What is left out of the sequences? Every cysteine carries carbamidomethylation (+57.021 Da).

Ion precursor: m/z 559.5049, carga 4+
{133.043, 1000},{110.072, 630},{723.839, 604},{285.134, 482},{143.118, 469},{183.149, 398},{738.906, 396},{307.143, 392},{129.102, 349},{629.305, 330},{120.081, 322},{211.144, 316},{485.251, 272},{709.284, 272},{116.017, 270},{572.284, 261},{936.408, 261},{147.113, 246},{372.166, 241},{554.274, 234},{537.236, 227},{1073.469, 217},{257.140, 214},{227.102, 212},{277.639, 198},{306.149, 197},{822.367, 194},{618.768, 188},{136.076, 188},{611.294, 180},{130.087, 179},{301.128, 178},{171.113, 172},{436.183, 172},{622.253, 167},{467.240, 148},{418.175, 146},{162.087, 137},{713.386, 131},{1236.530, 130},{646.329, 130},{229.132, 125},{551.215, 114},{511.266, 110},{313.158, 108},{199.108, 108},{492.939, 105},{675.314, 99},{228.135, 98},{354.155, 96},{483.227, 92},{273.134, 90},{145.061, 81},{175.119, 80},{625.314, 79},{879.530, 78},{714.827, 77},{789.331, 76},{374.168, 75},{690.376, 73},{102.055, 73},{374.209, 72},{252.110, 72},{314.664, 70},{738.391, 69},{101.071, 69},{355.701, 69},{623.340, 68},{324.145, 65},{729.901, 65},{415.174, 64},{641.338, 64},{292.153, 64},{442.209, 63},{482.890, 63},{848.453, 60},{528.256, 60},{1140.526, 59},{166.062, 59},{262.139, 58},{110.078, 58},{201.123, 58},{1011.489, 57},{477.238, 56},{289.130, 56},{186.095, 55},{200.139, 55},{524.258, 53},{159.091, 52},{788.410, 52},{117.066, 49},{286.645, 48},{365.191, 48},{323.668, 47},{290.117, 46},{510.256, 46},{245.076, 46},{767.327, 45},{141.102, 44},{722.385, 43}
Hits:
1. HFSISGCPLYHNLSADECK [99%]
Calculated monoisotopic mass: 2233.9885 Da; From protein: Histone acetyltransferase KAT7 (KAT7, O95251)
Explained peaks: 147.113 is y(1) +K, 307.143 is y(2) +C, 436.183 is y(3) +E, 551.215 is y(4) +D, 622.253 is y(5) +A, 709.284 is y(6) +S, 822.367 is y(7) +L, 936.408 is y(8) +N, 1073.469 is y(9) +H, 537.236 is y(9)(2+), 1236.530 is y(10) +Y, 618.768 is y(10)(2+), 675.314 is y(11)(2+) +L, 723.839 is y(12)(2+) +P, 482.890 is y(12)(3+), 285.134 is b(2) +HF, 372.166 is b(3) +S, 485.251 is b(4) +I, 572.284 is b(5) +S, 286.645 is b(5)(2+), 629.305 is b(6) +G, 789.331 is b(7) +C, 129.102 is y(1)-H2O, 130.087 is y(1)-NH3, 289.130 is y(2)-H2O, 290.117 is y(2)-NH3, 418.175 is y(3)-H2O, 714.827 is y(12)-H2O(2+), 354.155 is b(3)-H2O, 467.240 is b(4)-H2O, 554.274 is b(5)-H2O, 277.639 is b(5)-H2O(2+), 611.294 is b(6)-H2O, 306.149 is b(6)-H2O(2+), 257.140 is a(2), 117.066 is int. SG-CO, 145.061 is int. SG, 183.149 is int. PL-CO, 200.139 is int. NL-CO, 201.123 is int. SI, 211.144 is int. PL, 228.135 is int. NL, 245.076 is int. DE, 252.110 is int. HN, 273.134 is int. YH-CO, 301.128 is int. YH, 365.191 is int. HNL, 374.209 is int. PLY, 415.174 is int. YHN, 511.266 is int. PLYH, 528.256 is int. LYHN, 625.314 is int. PLYHN, 738.391 is int. PLYHNL, 102.055 is imm. E, 110.072 is imm. H, 120.081 is imm. F, 133.043 is imm. C(cam), 136.076 is imm. Y, 483.227 is y(12)(3+) isotope

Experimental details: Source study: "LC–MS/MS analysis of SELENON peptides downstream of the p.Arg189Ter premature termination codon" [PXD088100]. Sample organism: Homo sapiens. Sample conditions: strain: HEK293; material: cultured cells; genotype: expressing wild-type SELENON (FLAG-tagged); treatment: sodium selenite; dose: 1 µM; extract: whole-cell lysate, gel-separated. The sample was digested using trypsin. The spectra come from Q Exactive, and fragmentation was by HCD.